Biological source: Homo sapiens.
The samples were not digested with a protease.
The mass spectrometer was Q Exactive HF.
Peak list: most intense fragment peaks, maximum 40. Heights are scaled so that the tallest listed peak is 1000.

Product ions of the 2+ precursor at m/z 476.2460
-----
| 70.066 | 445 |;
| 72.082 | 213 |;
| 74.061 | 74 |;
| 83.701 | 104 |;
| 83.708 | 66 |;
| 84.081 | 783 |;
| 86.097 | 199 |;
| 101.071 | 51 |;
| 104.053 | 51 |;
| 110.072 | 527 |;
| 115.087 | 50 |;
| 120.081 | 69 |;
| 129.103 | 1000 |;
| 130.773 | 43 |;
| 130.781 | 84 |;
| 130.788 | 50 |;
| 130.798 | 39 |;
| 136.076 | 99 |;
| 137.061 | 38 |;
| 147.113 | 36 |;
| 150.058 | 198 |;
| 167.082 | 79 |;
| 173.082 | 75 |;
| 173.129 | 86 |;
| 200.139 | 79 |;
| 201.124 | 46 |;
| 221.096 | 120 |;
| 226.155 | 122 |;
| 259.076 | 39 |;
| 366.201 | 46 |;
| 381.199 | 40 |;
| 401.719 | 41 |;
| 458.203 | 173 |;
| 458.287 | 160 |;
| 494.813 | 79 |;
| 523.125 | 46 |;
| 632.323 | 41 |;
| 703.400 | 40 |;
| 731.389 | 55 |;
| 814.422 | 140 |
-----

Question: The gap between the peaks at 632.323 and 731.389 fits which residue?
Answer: Observed difference: 99.066. Matching residue: valine (V). Residue mass: 99.068.

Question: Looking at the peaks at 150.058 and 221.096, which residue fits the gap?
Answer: The spacing comes out at 71.038. That corresponds to alanine (A), residue mass 71.037.

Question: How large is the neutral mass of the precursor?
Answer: Subtract 1.00728 from the m/z and multiply the result by 2: 950.477 Da.

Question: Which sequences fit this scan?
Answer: HSRPPGVAM, 0.99

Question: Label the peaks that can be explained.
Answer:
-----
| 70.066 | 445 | imm P;
| 72.082 | 213 | imm V;
| 74.061 | 74 | ?;
| 83.701 | 104 | ?;
| 83.708 | 66 | ?;
| 84.081 | 783 | ?;
| 86.097 | 199 | ?;
| 101.071 | 51 | ?;
| 104.053 | 51 | imm M;
| 110.072 | 527 | imm H;
| 115.087 | 50 | ?;
| 120.081 | 69 | ?;
| 129.103 | 1000 | ?;
| 130.773 | 43 | ?;
| 130.781 | 84 | ?;
| 130.788 | 50 | ?;
| 130.798 | 39 | ?;
| 136.076 | 99 | ?;
| 137.061 | 38 | ?;
| 147.113 | 36 | ?;
| 150.058 | 198 | y1;
| 167.082 | 79 | ?;
| 173.082 | 75 | ?;
| 173.129 | 86 | ?;
| 200.139 | 79 | ?;
| 201.124 | 46 | ?;
| 221.096 | 120 | y2;
| 226.155 | 122 | ?;
| 259.076 | 39 | ?;
| 366.201 | 46 | b7 2+;
| 381.199 | 40 | b3;
| 401.719 | 41 | b8 2+;
| 458.203 | 173 | ?;
| 458.287 | 160 | ?;
| 494.813 | 79 | ?;
| 523.125 | 46 | ?;
| 632.323 | 41 | b6;
| 703.400 | 40 | a7;
| 731.389 | 55 | b7;
| 814.422 | 140 | y8
-----

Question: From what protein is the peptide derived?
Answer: Protein lyl-1 (LYL1, P12980), residues 67 to 75.

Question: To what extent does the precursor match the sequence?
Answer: The computed m/z is 476.2451; the error is therefore +1.9 ppm.

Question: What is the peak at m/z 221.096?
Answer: The annotation at m/z 221.096 is y2, which stands for the last 2 residues (AM), charge 1+.